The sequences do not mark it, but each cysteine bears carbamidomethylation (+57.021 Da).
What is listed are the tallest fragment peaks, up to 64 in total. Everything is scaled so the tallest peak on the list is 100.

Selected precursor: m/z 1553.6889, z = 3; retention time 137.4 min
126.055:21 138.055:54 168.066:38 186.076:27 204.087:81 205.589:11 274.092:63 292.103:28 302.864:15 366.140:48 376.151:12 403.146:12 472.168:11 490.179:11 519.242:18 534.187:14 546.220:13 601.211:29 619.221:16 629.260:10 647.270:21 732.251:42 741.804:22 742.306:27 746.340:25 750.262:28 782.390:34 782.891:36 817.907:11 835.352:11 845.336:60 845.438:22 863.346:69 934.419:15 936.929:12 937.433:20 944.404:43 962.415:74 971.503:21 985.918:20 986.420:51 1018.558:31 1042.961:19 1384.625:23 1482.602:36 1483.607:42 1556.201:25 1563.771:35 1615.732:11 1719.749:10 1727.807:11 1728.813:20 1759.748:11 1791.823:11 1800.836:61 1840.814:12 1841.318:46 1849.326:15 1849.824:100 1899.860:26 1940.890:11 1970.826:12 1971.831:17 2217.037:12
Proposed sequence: SESGEEMLVPFQDTPVEVEQNTELPDYLPEDES(+79.97)PTKEQDK [low, 60%]
Observed mass: 4658.045 Da
Peak annotations:
126.055:21(?) 138.055:54(?) 168.066:38(?) 186.076:27(?) 204.087:81(?) 205.589:11(?) 274.092:63(?) 292.103:28(?) 302.864:15(?) 366.140:48(?) 376.151:12(int(PDY)) 403.146:12(int(ESGE)) 472.168:11(b5-18) 490.179:11(b5) 519.242:18(y4) 534.187:14(?) 546.220:13(?) 601.211:29(b6-18) 619.221:16(b6) 629.260:10(?) 647.270:21(?) 732.251:42(b7-18) 741.804:22(y12^2) 742.306:27(y12^2 13C) 746.340:25(?) 750.262:28(b7) 782.390:34(?) 782.891:36(?) 817.907:11(?) 835.352:11(a8) 845.336:60(b8-18) 845.438:22(y7) 863.346:69(b8) 934.419:15(a9) 936.929:12(y16-98^2) 937.433:20(y16-98^2 13C) 944.404:43(b9-18) 962.415:74(b9) 971.503:21(?) 985.918:20(y16^2) 986.420:51(?) 1018.558:31(?) 1042.961:19(?) 1384.625:23(y12-98) 1482.602:36(y12) 1483.607:42(y12 13C) 1556.201:25(?) 1563.771:35(?) 1615.732:11(?) 1719.749:10(?) 1727.807:11(?) 1728.813:20(?) 1759.748:11(?) 1791.823:11(?) 1800.836:61(?) 1840.814:12(y31-17^2) 1841.318:46(y31-17^2 13C) 1849.326:15(y31^2) 1849.824:100(?) 1899.860:26(?) 1940.890:11(?) 1970.826:12(y16) 1971.831:17(y16 13C) 2217.037:12(?)

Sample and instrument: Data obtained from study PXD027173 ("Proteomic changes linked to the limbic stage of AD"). Source organism: Homo sapiens. Sample details: material: brain tissue, entorhinal cortex; clinical group: Alzheimer's disease (Braak stage III-IV); extract: Fe(III)-IMAC phosphopeptide enrichment. Protease used: trypsin. Fragment spectra were generated by HCD and measured on Q Exactive HF.